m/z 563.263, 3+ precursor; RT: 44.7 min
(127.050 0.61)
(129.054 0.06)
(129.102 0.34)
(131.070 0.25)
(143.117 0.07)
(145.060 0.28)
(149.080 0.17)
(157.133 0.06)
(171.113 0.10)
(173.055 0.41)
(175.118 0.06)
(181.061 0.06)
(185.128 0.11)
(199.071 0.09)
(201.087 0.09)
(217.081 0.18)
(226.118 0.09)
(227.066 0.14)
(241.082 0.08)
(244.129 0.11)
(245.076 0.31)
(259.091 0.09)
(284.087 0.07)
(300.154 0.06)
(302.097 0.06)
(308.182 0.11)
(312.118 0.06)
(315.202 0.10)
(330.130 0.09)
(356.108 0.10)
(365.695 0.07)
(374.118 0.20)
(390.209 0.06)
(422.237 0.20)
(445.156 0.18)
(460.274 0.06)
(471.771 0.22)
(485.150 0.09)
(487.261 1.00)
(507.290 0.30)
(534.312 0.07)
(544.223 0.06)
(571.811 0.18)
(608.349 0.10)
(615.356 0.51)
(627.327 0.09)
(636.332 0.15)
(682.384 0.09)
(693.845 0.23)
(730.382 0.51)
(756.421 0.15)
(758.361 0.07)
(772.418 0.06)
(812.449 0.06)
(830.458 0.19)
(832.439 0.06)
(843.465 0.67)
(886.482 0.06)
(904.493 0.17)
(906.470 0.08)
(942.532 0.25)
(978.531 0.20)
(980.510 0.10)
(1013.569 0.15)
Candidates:
1) GDEDEEAVLDKPASGR: confident, 99%
Elemental formula: C68H110N20O30
Backbone bonds with an ion: 12 of 15
Measured neutral mass: 1686.767 Da
Explained peaks: y5 (487.26); y8 (843.47); y6 (615.36); y7 (730.38); b2 (173.06); int DE (245.08); y10 2+ (507.29); a2 (145.06); y9 (942.53); y13 2+ (693.85); y9 2+ (471.77); y8 2+ (422.24); int EDE (374.12); y11 2+ (571.81); int DE-CO (217.08); int DEEA (445.16); y10 (1013.57); y12 2+ (636.33); int DE-H2O (227.07); int DK (244.13); y6 2+ (308.18); int AV (171.11); int EDE-H2O (356.11); int EEA (330.13); int EA (201.09); y12-H2O 2+ (627.33); int EE (259.09); int EE-H2O (241.08); int AV-CO (143.12); y7 2+ (365.70); y14 2+ (758.36); b3-H2O (284.09); y1 (175.12); y4 (390.21); b3 (302.10); int EAV (300.15); int EEA-H2O (312.12)

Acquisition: Sample organism: Marchantia polymorpha. Digest: trypsin. Fragment spectra were generated by HCD and measured on Orbitrap Exploris 480.